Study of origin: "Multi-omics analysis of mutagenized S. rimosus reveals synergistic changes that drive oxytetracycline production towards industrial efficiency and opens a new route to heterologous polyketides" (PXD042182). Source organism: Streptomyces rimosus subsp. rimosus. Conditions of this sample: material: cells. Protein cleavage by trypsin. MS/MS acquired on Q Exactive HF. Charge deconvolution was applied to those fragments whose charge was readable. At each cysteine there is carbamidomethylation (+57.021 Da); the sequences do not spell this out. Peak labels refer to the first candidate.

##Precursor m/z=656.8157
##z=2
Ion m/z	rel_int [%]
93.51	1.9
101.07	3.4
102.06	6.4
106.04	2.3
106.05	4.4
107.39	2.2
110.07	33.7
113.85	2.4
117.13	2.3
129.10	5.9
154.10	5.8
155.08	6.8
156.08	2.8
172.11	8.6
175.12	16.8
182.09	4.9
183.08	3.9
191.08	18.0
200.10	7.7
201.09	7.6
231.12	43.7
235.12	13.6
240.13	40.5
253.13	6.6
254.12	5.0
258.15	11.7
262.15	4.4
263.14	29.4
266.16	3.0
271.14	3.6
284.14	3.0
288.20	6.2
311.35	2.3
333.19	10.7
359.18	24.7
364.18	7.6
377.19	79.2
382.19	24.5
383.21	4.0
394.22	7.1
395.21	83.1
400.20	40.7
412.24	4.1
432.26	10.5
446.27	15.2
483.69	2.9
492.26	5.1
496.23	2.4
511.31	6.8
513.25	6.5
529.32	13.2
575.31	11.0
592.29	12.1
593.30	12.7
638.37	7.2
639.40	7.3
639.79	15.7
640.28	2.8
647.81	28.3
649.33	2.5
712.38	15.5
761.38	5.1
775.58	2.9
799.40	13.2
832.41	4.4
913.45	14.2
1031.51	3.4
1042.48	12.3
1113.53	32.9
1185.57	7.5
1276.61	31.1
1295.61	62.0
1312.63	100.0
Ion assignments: y1 +R (175.12) | y2 +S (262.15) | y3 +A (333.19) | y4 +L (446.27) | y5 +E (575.31) | y6 +H (712.38) | y7 +S (799.40) | y7^2 (400.20) | y8 +N (913.45) | y9 +E (1042.48) | y10 +A (1113.53) | b2 +QA (200.10) | b3 +A (271.14) | b2-H2O (182.09) | b2-NH3 (183.08) | b3-H2O (253.13) | b3-NH3 (254.12) | a1 (101.07) | a2 (172.11) | p-H2O^2 (647.81) | p (1312.63) | Imm-E (102.06) | Imm-H (110.07)
Assignment: QAAENSHELASR
Chance of being right: 0.99
Mods: none
Elemental formula: C52H85N19O21
Theoretical neutral mass: 1311.6167 Da
Matched intensity: 37%
Backbone bonds with an ion: 10 of 11
Precursor neutral mass: 1311.617 Da
Residues whose order the peaks leave open: Q1-A2